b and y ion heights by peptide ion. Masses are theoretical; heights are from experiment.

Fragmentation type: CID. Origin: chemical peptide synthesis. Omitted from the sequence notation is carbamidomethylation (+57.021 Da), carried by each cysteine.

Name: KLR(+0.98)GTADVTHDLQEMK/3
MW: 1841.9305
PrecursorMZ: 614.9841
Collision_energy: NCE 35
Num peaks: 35
228.650 3 b(4)^2
242.186 2 b(2)
278.153 17 y(2)
279.174 1 b(5)^2
382.186 2 y(6)^2
399.271 1 b(3)
407.196 2 y(3)
450.716 19 y(7)^2
456.293 1 b(4)
472.264 2 b(9)^2
501.240 9 y(8)^2
535.254 3 y(4)
540.793 5 b(10)^2
550.774 38 y(9)^2
557.341 1 b(5)
598.307 13 b(11)^2
608.287 3 y(10)^2
643.806 2 y(11)^2
648.339 8 y(5)
654.849 4 b(12)^2
694.330 3 y(12)^2
718.878 6 b(13)^2
722.840 100 y(13)^2
743.405 16 b(7)
763.365 17 y(6)
783.400 40 b(14)^2
801.383 8 y(14)^2
842.473 5 b(8)
848.920 16 b(15)^2
857.925 20 y(15)^2
900.424 13 y(7)
943.521 4 b(9)
1001.472 5 y(8)
1100.541 1 y(9)
1444.674 1 y(13)

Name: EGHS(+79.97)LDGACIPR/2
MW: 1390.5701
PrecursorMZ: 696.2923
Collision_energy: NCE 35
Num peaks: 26
272.172 73 y(2)
324.130 4 b(3)
385.256 18 y(3)
394.690 2 y(7)^2
424.153 4 b(8)^2
451.232 7 y(8)^2
491.129 3 b(4)
504.168 7 b(9)^2
545.286 32 y(4)
560.710 1 b(10)^2
603.260 82 y(10)^2
604.213 12 b(5)
609.236 8 b(11)^2
616.324 15 y(5)
631.771 81 y(11)^2
673.345 100 y(6)
719.240 9 b(6)
776.261 6 b(7)
788.372 44 y(7)
847.298 7 b(8)
901.456 9 y(8)
1007.329 4 b(9)
1068.454 16 y(9)
1120.413 13 b(10)
1217.466 2 b(11)
1262.535 1 y(11)

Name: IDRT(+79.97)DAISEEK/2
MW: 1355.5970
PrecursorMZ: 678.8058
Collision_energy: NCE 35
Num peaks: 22
276.155 36 y(2)
341.134 2 b(5)^2
376.652 2 b(6)^2
385.219 6 b(3)
396.193 11 y(7)^2
405.198 10 y(3)
433.194 2 b(7)^2
486.700 4 y(8)^2
492.230 69 y(4)
541.232 8 b(9)^2
564.750 100 y(9)^2
566.233 12 b(4)
605.314 25 y(5)
622.264 28 y(10)^2
681.260 1 b(5)
752.297 19 b(6)
791.378 22 y(7)
865.382 58 b(7)
952.414 3 b(8)
972.392 3 y(8)
1081.456 34 b(9)
1210.499 20 b(10)

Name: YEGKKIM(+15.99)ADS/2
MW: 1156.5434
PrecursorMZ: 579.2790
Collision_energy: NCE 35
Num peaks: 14
293.113 19 b(2)
433.226 33 y(8)^2
439.149 2 y(4)
469.244 3 b(8)^2
478.230 3 b(4)
497.747 3 y(9)^2
526.758 100 b(9)^2
552.233 3 y(5)
606.325 2 b(5)
680.328 6 y(6)
719.409 8 b(6)
808.423 3 y(7)
865.445 35 y(8)
866.444 19 b(7)

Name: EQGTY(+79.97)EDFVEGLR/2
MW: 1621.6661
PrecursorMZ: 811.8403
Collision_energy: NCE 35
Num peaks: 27
258.108 4 b(2)
288.203 7 y(2)
315.130 3 b(3)
345.224 57 y(3)
360.706 2 y(6)^2
416.178 7 b(4)
418.219 5 y(7)^2
474.267 100 y(4)
573.336 66 y(5)
604.255 3 y(9)^2
654.779 37 y(10)^2
659.207 4 b(5)
683.290 67 y(11)^2
720.404 46 y(6)
747.319 19 y(12)^2
788.250 47 b(6)
835.431 39 y(7)
903.277 14 b(7)
964.473 81 y(8)
1050.345 12 b(8)
1149.414 7 b(9)
1207.503 34 y(9)
1278.456 11 b(10)
1308.551 6 y(10)
1365.572 27 y(11)
1448.562 6 b(12)
1493.631 2 y(12)